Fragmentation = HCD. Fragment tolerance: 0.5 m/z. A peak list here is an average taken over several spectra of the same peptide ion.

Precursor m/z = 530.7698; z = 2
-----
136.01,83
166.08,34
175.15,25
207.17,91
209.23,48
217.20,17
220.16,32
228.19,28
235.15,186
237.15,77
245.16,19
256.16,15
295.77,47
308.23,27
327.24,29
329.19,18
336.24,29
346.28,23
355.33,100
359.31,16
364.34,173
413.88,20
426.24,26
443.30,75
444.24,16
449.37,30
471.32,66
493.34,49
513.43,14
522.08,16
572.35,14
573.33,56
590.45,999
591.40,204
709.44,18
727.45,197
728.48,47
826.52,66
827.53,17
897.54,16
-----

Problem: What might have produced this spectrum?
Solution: YAVHPFNGR
ID confidence: 99%
Competing matches: -

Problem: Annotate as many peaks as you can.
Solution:
175.15 → y1
346.28 → y3
493.34 → y4
590.45 → y5
295.77 → y5^2
727.45 → y6
364.34 → y6^2
826.52 → y7
449.37 → y8^2
235.15 → b2
471.32 → b4
573.33 → y5-NH3
217.20 → b2-H2O
207.17 → a2
443.30 → a4
591.40 → y5 iso1
728.48 → y6 iso1
827.53 → y7 iso1

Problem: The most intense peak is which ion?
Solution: The signal at m/z 590.45 corresponds to y5, namely the last 5 residues (PFNGR), charge 1+.